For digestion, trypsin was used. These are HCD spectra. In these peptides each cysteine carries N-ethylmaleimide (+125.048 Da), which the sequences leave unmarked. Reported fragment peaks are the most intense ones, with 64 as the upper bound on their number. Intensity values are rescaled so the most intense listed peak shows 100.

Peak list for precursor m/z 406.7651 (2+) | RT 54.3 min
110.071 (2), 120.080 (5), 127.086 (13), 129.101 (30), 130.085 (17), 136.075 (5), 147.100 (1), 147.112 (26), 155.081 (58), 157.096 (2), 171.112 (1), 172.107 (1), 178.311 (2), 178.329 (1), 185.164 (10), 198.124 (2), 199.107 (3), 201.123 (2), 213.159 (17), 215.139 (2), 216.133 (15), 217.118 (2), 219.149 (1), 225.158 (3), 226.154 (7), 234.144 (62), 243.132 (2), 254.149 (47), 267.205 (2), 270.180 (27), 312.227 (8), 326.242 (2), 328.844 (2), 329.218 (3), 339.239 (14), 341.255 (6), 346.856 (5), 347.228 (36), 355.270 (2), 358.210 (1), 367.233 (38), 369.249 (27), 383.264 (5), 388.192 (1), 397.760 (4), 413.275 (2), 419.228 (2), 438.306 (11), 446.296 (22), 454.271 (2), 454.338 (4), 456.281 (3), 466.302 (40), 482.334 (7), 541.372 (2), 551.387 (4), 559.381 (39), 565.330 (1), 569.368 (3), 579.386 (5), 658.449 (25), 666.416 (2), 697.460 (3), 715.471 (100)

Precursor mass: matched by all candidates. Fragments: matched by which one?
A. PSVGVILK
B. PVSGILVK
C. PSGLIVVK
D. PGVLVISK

It's D: PGVLVISK. b and y ions with a match: 3 for A, 4 for B, 3 for C and 13 for D.

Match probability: 0.99
Ions assigned:
127.09  a2
129.10  y1-18
130.09  y1-17
147.11  y1
155.08  b2
157.10  int. GV
185.16  int. VL-28
201.12  int. IS
213.16  int. VL
215.14  y4-17^2
216.13  y2-18
217.12  y2-17
226.15  a3
234.14  y2
254.15  b3
270.18  int. GVL
312.23  int. VLV
326.24  int. LVI
329.22  y3-18
339.24  a4
347.23  y3
367.23  b4
369.25  int. GVLV
397.76  p-18^2
413.28  int. LVIS
438.31  a5
446.30  y4
466.30  b5
541.37  y5-18
551.39  a6
559.38  y5
579.39  b6
658.45  y6
666.42  b7
697.46  y7-18
715.47  y7